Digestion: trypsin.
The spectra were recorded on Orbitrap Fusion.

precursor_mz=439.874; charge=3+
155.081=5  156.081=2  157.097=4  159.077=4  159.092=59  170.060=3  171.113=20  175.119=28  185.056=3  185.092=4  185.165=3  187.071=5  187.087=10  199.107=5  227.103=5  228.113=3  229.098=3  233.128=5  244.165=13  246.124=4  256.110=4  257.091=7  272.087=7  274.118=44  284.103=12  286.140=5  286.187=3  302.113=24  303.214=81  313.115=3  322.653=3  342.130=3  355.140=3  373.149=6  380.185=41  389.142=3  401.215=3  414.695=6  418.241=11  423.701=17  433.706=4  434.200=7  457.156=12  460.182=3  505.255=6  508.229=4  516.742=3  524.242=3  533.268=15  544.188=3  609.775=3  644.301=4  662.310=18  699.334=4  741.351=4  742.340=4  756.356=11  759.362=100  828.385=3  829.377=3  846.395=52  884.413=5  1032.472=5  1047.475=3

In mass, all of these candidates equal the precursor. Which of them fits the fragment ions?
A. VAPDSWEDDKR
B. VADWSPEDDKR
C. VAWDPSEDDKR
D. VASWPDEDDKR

It is B, VADWSPEDDKR. Matched b and y ions per candidate: 7 for A, 14 for B, 9 for C and 7 for D.

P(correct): 0.99
Matched peaks: 175.119 y1 +R, 303.214 y2 +K, 418.241 y3 +D, 533.268 y4 +D, 662.310 y5 +E, 759.362 y6 +P, 380.185 y6²⁺, 846.395 y7 +S, 423.701 y7²⁺, 1032.472 y8 +W, 516.742 y8²⁺, 609.775 y10²⁺ +AD, 171.113 b2 +VA, 286.140 b3 +D, 286.187 y2-NH3, 401.215 y3-NH3, 644.301 y5-H2O, 322.653 y5-H2O²⁺, 741.351 y6-H2O, 742.340 y6-NH3, 828.385 y7-H2O, 414.695 y7-H2O²⁺, 508.229 y8-NH3²⁺, 434.200 parent-NH3³⁺, 157.097 int SP-CO, 159.077 int AD-CO, 185.092 int SP, 187.071 int AD, 199.107 int PE-CO, 227.103 int PE, 246.124 int WS-CO, 256.110 int WS-H2O, 274.118 int WS, 302.113 int DW, 342.130 int PED, 373.149 int ADW, 389.142 int DWS, 457.156 int PEDD, 460.182 int ADWS, 159.092 Imm-W
Probably co-isolated: IGPYQGGHGC[+57.0215]LR (3+, m/z 438.88): 505.255 y4, 699.334 y6, 756.356 y7, 884.413 y8, 1047.475 y9